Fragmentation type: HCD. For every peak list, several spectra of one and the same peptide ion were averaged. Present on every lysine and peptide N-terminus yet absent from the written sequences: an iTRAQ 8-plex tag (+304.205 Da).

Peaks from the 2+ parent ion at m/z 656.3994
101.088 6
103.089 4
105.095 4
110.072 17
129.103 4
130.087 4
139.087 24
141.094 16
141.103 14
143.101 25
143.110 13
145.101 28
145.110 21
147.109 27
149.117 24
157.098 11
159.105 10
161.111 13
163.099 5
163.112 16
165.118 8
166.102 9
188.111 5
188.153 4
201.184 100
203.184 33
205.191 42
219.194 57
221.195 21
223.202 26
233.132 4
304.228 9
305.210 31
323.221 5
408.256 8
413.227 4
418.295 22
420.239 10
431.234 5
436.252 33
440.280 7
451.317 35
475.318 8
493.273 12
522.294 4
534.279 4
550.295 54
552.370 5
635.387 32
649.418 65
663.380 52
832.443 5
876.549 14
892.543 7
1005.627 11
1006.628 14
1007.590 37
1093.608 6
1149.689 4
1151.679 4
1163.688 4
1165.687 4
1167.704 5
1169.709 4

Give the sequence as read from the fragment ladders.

Converting the precursor at m/z 656.3994 (2+) to neutral mass gives 1310.784 Da.

y-ion ladder, read starting at the C-terminus, from H2O plus a proton (19.018):
y1 451.317: +432.299 = K(+304.21)
y2 552.370: +101.053 = T
y3 649.418: +97.048 = P
y ion 876.549: +227.131 = a gap consistent with A + R, or L/I + N, or Q + V
Beyond the last y ion, up to the whole peptide (MH+): 435.24 = M with the terminal +304.21

The b series is read from the N-terminus and starts from a proton (1.007):
b1 436.252: +435.245 = M with the terminal +304.21
b2 493.273: +57.021 = G
b3 550.295: +57.022 = G
b4 663.380: +113.085 = L/I
Last b -> MH+ - H2O (whole peptide): 630.40 = an unassigned stretch

Match: MGGIPTK, calculated mass 1310.784 Da. Note that the steps do not separate L from I.

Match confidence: confident, 99%
Assignments: 649.418 y3 | 550.295 b3 | 663.380 b4 | 451.317 y1 | 436.252 b1 | 635.387 a4 | 305.210 intact tag | 876.549 y6 | 493.273 b2 | 408.256 a1 | 552.370 y2